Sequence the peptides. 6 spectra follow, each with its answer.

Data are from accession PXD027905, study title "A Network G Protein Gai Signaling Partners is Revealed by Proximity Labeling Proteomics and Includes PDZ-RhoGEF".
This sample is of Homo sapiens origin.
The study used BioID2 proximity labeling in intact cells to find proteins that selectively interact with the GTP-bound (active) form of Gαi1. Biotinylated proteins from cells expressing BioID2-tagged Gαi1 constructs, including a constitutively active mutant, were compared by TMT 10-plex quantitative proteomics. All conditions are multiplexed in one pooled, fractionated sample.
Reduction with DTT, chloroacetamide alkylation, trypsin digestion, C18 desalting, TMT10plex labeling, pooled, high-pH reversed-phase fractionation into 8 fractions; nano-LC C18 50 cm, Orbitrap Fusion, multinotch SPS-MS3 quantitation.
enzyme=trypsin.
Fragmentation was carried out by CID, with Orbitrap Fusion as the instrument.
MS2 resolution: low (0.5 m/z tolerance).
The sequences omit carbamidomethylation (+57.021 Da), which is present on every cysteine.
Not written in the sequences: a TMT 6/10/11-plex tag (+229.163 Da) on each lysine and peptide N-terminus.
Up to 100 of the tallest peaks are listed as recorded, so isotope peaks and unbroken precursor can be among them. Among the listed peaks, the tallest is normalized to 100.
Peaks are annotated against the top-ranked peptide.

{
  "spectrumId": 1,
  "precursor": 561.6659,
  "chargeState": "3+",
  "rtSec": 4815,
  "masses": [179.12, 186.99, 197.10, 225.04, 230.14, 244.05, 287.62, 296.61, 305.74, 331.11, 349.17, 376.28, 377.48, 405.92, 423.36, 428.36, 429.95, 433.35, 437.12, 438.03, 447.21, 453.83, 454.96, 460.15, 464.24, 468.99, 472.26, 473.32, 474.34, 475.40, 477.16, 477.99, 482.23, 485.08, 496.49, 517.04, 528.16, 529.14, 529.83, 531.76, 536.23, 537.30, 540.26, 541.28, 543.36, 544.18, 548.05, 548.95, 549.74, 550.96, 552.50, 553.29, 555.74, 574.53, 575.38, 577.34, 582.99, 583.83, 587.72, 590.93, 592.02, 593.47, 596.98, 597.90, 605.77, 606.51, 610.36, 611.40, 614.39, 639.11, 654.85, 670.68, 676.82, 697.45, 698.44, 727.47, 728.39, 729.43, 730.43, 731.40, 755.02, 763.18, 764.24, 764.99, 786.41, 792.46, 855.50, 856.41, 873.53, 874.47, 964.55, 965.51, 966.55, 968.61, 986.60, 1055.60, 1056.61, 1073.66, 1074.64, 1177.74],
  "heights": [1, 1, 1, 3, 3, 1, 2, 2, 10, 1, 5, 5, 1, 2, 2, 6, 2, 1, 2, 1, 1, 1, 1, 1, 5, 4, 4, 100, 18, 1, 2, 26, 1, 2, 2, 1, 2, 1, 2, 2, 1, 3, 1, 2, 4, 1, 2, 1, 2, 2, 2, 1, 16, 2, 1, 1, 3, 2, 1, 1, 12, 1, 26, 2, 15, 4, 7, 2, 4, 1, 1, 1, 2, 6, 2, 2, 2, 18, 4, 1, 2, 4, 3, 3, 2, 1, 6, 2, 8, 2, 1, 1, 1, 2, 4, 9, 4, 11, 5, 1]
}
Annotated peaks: 376.28 y1 +K, 473.32 y2 +P, 610.36 y3 +H, 305.74 y3^2+, 697.45 y4 +S, 349.17 y4^2+, 477.99 y7^2+ +GSL, 676.82 y11^2+, 543.36 b3 +TVI, 614.39 b4 +A, 729.43 b5 +D, 873.53 b7 +GS, 986.60 b8 +L, 1073.66 b9 +S, 537.30 b9^2+, 605.77 b10^2+ +H, 855.50 b7-H2O, 428.36 b7-H2O^2+, 968.61 b8-H2O, 1055.60 b9-H2O, 596.98 b10-H2O^2+, 555.74 p-H2O^3+, 377.48 y1 isotope, 474.34 y2 isotope, 544.18 b3 isotope, 611.40 y3 isotope, 698.44 y4 isotope, 730.43 b5 isotope, 856.41 b7-H2O isotope, 874.47 b7 isotope, 1056.61 b9-H2O isotope, 1074.64 b9 isotope
Peptide: TVIADGSLSHPK (prob. 99%)
Mods: only the fixed ones; Monoisotopic mass: 1681.9769 Da; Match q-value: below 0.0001; Stretches of unproven order: V2-I3, G6-S7

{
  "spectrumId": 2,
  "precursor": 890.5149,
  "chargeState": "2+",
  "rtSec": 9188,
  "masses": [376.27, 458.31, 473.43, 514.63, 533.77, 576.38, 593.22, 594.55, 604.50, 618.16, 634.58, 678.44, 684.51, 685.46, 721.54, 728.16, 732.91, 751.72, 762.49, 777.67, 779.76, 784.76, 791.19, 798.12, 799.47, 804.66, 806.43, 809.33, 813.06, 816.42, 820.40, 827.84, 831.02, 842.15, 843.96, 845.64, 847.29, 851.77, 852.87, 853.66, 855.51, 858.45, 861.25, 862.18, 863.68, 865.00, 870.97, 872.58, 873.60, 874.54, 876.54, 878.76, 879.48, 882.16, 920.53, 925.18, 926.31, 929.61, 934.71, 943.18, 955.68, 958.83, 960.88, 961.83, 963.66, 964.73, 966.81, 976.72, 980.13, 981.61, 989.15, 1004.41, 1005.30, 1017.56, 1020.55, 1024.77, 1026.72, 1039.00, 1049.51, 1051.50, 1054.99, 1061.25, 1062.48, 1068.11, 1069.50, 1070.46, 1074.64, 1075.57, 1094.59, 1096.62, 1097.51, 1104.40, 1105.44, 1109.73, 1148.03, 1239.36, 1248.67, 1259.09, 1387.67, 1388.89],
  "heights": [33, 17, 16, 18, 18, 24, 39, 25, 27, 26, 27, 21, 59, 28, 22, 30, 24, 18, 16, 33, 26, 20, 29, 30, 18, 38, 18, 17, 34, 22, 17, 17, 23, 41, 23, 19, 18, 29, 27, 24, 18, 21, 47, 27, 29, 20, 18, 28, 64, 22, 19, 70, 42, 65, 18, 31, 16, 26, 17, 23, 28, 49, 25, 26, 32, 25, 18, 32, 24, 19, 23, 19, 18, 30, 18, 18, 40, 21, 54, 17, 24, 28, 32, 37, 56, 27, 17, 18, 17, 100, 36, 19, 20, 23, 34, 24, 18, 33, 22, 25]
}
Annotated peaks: 458.31 y4, 684.51 y6 +LL, 799.47 y7 +D, 1074.64 y9 +FQ, 594.55 y10^2+ +I, 1387.67 y12 +AE, 593.22 b3 +YAE, 981.61 b6 +IFQ, 1096.62 b7 +D, 678.44 a4, 685.46 y6 isotope, 1097.51 b7 isotope
Peptide: YAEIFQDLLALVR (prob. 90%)
Mods: only the fixed ones; Monoisotopic mass: 1779.0134 Da; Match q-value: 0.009; Species: Homo sapiens; Stretches of unproven order: A2-E3, F5-Q6, A10-R13

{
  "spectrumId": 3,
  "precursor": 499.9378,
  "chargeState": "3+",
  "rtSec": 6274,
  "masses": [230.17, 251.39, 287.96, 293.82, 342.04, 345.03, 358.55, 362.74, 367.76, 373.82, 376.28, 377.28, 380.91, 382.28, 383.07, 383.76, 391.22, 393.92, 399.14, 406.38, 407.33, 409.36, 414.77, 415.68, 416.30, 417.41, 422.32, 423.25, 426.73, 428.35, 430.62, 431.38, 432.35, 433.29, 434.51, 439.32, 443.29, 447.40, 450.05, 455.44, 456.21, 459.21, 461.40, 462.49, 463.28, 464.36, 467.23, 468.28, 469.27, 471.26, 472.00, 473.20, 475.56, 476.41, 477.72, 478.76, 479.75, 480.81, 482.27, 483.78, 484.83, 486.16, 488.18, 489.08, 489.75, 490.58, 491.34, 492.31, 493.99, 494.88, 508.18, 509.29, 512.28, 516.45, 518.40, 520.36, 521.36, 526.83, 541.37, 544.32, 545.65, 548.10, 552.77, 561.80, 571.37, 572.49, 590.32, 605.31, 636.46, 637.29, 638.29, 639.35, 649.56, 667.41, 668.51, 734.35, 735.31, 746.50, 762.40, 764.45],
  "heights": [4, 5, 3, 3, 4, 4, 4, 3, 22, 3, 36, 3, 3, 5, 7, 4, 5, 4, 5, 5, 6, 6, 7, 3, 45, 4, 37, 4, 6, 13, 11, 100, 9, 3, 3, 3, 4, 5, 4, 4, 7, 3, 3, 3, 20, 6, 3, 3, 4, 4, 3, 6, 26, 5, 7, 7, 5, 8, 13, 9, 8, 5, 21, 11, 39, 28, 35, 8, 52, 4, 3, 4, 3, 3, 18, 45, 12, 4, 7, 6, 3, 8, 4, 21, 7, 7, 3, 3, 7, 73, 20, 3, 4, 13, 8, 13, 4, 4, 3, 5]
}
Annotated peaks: 376.28 y1 +K, 463.28 y2 +S, 520.36 y3 +G, 667.41 y4 +F, 764.45 y5 +P, 431.38 y6^2+ +P, 637.29 b3 +DYE, 734.35 b4 +P, 367.76 b4^2+, 416.30 b5^2+ +P, 489.75 b6^2+ +F, 518.40 b7^2+ +G, 561.80 b8^2+ +S, 493.99 p-H2O^3+, 377.28 y1 isotope, 464.36 y2 isotope, 521.36 y3 isotope, 638.29 b3 isotope, 735.31 b4 isotope
Peptide: DYEPPFGSK (prob. 99%)
Mods: only the fixed ones; Monoisotopic mass: 1496.7917 Da; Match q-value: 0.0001; Species: Homo sapiens; Stretches of unproven order: D1-E3

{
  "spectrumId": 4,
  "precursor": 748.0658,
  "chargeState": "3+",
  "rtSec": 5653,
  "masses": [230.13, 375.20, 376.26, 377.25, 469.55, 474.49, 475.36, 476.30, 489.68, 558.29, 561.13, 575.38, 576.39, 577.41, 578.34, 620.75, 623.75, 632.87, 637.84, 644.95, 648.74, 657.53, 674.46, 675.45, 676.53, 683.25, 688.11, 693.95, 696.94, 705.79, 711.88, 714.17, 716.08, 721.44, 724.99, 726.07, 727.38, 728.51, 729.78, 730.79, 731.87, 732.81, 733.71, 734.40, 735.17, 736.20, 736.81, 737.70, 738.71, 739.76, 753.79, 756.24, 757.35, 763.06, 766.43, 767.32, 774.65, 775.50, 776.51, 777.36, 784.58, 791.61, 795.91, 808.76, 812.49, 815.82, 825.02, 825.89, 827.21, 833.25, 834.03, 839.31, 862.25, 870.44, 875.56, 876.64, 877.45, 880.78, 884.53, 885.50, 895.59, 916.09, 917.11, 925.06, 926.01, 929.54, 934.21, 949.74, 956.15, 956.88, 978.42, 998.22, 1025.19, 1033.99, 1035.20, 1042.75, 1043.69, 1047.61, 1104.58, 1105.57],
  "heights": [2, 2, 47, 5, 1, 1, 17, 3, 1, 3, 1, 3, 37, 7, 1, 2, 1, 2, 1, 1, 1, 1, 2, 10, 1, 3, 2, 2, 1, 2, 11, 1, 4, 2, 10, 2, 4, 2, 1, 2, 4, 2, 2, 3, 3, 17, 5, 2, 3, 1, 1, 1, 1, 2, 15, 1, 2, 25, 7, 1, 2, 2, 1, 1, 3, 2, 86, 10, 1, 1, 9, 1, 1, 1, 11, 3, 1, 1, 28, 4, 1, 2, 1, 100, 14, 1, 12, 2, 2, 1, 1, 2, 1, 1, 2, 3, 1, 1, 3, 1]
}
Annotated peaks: 376.26 y1 +K, 475.36 y2 +V, 576.39 y3 +T, 675.45 y4 +V, 1104.58 b9, 683.25 b11^2+ +CT, 834.03 b14^2+ +TTV, 884.53 b15^2+ +T, 934.21 b16^2+ +V, 558.29 y3-H2O, 724.99 b12-H2O^2+, 825.02 b14-H2O^2+, 875.56 b15-H2O^2+, 925.06 b16-H2O^2+, 775.50 b6 or b13-H2O^2+, 377.25 y1 isotope, 476.30 y2 isotope, 577.41 y3 isotope, 676.53 y4 isotope, 1105.57 b9 isotope
Peptide: AASSQTPTMCTTTVTVK (prob. 99%)
Mods: only the fixed ones; Monoisotopic mass: 2241.1750 Da; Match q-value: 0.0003; Species: Homo sapiens; Stretches of unproven order: A1-M9, C10-T11

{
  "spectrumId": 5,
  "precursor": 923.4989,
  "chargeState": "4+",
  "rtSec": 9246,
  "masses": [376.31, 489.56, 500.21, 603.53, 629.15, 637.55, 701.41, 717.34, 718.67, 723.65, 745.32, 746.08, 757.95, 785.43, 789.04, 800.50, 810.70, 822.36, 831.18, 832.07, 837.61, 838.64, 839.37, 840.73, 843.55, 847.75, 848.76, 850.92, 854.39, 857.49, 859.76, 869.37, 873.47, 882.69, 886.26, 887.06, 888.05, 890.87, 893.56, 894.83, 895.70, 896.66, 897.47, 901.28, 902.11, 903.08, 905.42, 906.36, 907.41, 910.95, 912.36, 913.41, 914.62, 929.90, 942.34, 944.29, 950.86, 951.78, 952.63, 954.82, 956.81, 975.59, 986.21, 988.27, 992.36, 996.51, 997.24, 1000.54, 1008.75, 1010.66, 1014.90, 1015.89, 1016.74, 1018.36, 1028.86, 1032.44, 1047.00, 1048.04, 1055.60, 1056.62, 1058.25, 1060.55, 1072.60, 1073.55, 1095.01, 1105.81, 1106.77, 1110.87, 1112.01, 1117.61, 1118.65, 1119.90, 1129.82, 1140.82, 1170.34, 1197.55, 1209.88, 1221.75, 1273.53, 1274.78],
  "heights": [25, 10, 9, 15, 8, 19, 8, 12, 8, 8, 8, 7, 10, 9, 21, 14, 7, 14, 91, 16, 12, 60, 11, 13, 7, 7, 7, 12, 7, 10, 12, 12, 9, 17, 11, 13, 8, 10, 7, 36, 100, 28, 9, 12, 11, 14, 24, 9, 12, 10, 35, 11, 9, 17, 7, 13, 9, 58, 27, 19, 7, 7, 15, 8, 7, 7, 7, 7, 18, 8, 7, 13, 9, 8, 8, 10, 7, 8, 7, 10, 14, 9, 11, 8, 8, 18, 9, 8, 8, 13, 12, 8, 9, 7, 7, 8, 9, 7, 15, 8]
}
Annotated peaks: 376.31 y1 +K, 603.53 y3 +NL, 717.34 y4 +N, 831.18 y12^2+, 1008.75 y15^2+ +LLE, 1058.25 y16^2+ +V, 1209.88 y19^2+ +GDM, 873.47 b6, 1117.61 b8 +MI, 838.64 b14^2+, 894.83 b15^2+ +L, 951.78 b16^2+ +L, 1055.60 b18-H2O^2+, 489.56 y2 or y6^2+
Peptide: TSLLDNMIGVGDMVLLEPLNEETFINNLK (prob. 90%)
Mods: only the fixed ones; Monoisotopic mass: 3689.9666 Da; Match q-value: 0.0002; Species: Homo sapiens; Stretches of unproven order: T1-N6, M7-I8, G9-V10, G11-M13, P18-I25, N27-L28

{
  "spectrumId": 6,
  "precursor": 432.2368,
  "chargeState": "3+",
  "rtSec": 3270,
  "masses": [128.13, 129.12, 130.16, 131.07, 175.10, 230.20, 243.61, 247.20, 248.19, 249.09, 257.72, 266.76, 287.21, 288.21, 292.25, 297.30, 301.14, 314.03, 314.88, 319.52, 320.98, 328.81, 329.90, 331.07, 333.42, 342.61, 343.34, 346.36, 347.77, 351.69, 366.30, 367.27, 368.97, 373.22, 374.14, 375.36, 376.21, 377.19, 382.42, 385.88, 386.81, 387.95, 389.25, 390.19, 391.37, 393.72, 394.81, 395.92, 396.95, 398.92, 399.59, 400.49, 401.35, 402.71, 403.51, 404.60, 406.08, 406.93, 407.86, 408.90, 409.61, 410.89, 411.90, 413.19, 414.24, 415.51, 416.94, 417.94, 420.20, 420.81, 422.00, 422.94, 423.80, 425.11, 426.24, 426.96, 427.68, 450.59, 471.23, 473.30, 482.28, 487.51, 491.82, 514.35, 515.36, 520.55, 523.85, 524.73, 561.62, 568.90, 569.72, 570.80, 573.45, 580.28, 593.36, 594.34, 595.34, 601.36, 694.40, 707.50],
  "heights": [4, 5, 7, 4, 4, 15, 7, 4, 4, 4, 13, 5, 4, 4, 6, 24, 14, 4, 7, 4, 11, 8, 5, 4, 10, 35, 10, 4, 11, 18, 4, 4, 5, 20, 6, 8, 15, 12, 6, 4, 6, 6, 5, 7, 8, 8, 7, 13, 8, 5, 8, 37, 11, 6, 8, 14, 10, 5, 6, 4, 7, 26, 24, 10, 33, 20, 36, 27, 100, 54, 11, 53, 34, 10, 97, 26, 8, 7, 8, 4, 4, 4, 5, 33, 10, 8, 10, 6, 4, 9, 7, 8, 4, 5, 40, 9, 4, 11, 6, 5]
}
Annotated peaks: 376.21 y1 +K, 593.36 y3 +CG, 297.30 y3^2+, 694.40 y4 +T, 347.77 y4^2+, 391.37 y5^2+ +S, 514.35 b2 +FH, 257.72 b2^2+, 601.36 b3 +S, 351.69 b4^2+ +T, 422.94 b5-H2O^2+, 426.24 p-H2O^3+, 515.36 b2 isotope, 594.34 y3 isotope
Peptide: FHSTCGK (prob. 90%)
Mods: only the fixed ones; Monoisotopic mass: 1293.6905 Da; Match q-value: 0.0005; Species: Homo sapiens; Stretches of unproven order: F1-H2, C5-G6